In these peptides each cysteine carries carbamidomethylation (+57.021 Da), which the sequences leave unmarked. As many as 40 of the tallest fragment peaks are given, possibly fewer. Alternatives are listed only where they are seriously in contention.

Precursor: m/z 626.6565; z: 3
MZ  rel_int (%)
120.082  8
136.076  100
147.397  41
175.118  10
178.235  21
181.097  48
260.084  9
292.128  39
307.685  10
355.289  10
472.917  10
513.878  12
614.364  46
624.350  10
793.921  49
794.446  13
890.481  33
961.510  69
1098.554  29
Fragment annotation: y1 +R = 175.118; y6 = 614.364; y6^2+ = 307.685; y8 +FE = 890.481; y9 +A = 961.510; y10 +H = 1098.554; y14^2+ = 793.921; b2 +YQ = 292.128; immonium F = 120.082; immonium Y = 136.076
Match: YQVEIFHAFEPSIAAR
P(correct): 0.90
Mods: none
Molecular formula: C88H128N22O24
Matched intensity: 69%
Cleavages seen: 6 of 15
Observed mass: 1876.948 Da
Residues whose order the peaks leave open: Y1-Q2, V3-F6, F9-E10, P11-A15

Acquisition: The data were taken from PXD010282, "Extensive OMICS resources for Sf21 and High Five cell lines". Species in the dataset: Spodoptera frugiperda and Trichoplusia ni. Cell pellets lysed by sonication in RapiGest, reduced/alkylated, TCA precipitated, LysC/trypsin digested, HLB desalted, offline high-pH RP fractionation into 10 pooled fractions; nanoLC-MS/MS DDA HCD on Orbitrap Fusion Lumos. Enzymatic digestion was performed using trypsin. The software merged each recognised isotope cluster into one peak at charge 1.